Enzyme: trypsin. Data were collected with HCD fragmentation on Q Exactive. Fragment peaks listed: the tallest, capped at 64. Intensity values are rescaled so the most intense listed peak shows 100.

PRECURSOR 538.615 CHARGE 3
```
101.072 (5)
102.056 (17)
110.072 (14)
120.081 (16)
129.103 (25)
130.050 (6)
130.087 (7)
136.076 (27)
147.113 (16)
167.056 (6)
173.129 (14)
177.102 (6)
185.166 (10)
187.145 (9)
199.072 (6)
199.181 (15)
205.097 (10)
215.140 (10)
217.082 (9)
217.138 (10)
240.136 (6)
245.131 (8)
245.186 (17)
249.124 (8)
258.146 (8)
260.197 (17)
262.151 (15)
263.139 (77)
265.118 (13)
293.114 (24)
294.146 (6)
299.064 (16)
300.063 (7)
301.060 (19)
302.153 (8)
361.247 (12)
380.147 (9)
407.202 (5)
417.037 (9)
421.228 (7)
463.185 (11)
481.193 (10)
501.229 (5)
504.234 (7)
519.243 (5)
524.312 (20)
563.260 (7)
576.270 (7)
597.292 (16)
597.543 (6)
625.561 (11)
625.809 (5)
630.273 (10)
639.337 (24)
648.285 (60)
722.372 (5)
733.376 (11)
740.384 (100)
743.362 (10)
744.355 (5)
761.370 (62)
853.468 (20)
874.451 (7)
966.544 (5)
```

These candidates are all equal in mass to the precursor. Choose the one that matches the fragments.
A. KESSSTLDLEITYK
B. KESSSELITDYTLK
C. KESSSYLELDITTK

B = KESSSELITDYTLK. How many b and y ions does each candidate match? 6 for A, 13 for B and 4 for C.

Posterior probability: 99%
Interpreted peaks: 102.056: imm E | 129.103: y1-H2O | 130.087: y1-NH3 | 136.076: imm Y | 147.113: y1 | 187.145: int IT-CO | 199.072: int ES-H2O | 215.140: int IT | 217.082: int ES | 240.136: b2-H2O | 258.146: b2 | 260.197: y2 | 265.118: int YT | 361.247: y3 | 380.147: int TDY | 481.193: int TDYT | 501.229: b5-H2O | 519.243: b5 | 524.312: y4 | 630.273: b6-H2O | 639.337: y5 | 648.285: b6 | 722.372: y6-H2O | 733.376: a7 | 740.384: y6 | 761.370: b7 | 853.468: y7 | 874.451: b8 | 966.544: y8